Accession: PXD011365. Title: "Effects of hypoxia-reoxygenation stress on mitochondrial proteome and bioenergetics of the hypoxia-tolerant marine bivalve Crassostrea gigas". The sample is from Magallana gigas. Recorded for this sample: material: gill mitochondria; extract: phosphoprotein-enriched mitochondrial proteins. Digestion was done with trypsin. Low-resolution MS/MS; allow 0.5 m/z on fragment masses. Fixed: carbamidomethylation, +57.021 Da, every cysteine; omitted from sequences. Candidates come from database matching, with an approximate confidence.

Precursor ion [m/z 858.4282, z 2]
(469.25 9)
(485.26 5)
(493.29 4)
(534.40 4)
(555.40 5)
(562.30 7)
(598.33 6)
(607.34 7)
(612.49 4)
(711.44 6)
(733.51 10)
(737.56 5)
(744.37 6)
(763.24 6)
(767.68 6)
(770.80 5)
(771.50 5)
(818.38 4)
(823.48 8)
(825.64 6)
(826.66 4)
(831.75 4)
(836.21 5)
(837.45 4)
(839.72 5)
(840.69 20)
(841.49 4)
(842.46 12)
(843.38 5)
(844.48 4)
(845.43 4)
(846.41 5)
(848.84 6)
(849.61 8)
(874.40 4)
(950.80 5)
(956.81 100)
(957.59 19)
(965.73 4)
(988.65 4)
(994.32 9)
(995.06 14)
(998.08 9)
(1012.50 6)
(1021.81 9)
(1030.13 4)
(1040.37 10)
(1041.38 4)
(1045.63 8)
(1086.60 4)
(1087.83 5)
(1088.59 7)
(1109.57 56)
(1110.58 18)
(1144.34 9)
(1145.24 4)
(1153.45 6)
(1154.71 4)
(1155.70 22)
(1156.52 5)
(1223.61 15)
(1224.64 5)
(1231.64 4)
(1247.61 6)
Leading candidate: SYLENPGLMLLYM(ox)R [good]
Modifications: oxidation on M13; Mass error: -0.2 ppm; Share of listed intensity explained: 30%; Bond coverage: 8 of 13; Residues whose order the peaks leave open: S1-Y2, L3-E4, G7-L8, Y12-R14
Fragment annotation: 485.26: y(3); 493.29: b(4); 598.33: y(4); 607.34: b(5); 711.44: y(5); 733.51: y(12)^2+; 744.37: b(7)-NH3; 842.46: y(6); 843.38: y(6) isotope; 846.41: a(8); 874.40: b(8); 1012.50: y(8); 1109.57: y(9); 1110.58: y(9) isotope; 1223.61: y(10); 1224.64: y(10) isotope; 1231.64: b(11)